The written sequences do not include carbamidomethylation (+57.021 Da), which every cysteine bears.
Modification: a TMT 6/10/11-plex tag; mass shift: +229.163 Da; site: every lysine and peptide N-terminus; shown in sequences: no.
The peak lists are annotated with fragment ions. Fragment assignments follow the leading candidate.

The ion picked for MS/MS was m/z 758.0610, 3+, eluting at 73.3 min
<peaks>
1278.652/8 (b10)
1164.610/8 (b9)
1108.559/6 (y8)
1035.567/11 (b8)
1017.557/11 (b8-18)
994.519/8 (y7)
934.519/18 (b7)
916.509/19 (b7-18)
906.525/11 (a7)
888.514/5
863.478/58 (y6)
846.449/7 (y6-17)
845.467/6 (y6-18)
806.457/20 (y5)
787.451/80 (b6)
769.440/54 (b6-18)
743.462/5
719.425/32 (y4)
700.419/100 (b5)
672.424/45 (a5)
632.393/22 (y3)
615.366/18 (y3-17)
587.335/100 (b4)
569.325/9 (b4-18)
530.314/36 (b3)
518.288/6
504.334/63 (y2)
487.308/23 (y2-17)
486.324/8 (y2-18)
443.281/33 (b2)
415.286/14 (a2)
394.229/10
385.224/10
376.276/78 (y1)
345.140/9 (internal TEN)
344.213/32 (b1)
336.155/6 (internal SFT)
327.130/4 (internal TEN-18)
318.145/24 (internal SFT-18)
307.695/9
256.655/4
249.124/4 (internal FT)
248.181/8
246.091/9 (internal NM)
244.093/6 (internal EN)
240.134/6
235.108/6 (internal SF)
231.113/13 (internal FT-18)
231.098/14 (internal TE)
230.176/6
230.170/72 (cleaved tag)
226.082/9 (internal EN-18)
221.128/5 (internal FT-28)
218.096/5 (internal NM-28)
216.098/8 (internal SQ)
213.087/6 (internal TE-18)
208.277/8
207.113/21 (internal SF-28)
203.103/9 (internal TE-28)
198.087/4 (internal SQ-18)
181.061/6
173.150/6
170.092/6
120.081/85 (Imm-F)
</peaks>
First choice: NVSGISFTENMGSSQQK (near certain, 99%)
Molecular formula: C90[13C]8H160N24[15N]2O33S | Calculated monoisotopic mass: 2271.1571 Da | Error: +1.8 ppm | Share of listed intensity explained: 93% | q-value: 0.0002 | Source protein: E3 SUMO-protein ligase RanBP2 (RANBP2, P49792) | Protein's organism: Homo sapiens | Residues the ladder does not order: none

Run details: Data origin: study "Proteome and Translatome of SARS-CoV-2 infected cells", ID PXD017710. Sample species: Homo sapiens. Conditions of this sample: run type: fraction series; material: cells; fraction: 5. Protein digestion was performed with trypsin. Acquisition details: instrument Q Exactive HF, fragmentation HCD.